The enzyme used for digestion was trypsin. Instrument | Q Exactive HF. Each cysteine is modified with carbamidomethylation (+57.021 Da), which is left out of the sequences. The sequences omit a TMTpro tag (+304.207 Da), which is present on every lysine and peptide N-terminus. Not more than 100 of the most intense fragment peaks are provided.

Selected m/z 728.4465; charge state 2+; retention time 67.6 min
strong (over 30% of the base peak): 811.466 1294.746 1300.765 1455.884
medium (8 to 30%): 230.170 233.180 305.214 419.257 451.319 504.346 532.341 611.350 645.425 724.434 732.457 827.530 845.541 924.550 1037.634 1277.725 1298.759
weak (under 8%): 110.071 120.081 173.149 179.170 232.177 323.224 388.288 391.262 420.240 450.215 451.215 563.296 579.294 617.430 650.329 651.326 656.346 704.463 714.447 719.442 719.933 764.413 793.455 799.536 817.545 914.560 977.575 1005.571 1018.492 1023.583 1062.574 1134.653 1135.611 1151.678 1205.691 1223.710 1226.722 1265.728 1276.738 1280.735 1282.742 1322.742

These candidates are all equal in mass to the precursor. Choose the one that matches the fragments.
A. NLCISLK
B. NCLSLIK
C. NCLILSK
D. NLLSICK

Candidate D, NLLSICK. The matched b and y ions number 6 for A, 5 for B, 5 for C and 12 for D.

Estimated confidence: very high
Explained peaks: 305.214 -> tag ion; 391.262 -> a1+; 419.257 -> b1+; 451.319 -> y1+; 504.346 -> a2+; 532.341 -> b2+; 611.350 -> y2+; 617.430 -> a3+; 645.425 -> b3+; 704.463 -> a4+; 714.447 -> b4-H2O+; 719.442 -> precursor-H2O++; 719.933 -> precursor-NH3++; 724.434 -> y3+; 732.457 -> b4+; 793.455 -> y4-H2O+; 811.466 -> y4+; 817.545 -> a5+; 827.530 -> b5-H2O+; 845.541 -> b5+; 924.550 -> y5+; 977.575 -> a6+; 1005.571 -> b6+; 1037.634 -> y6+; 1455.884 -> precursor+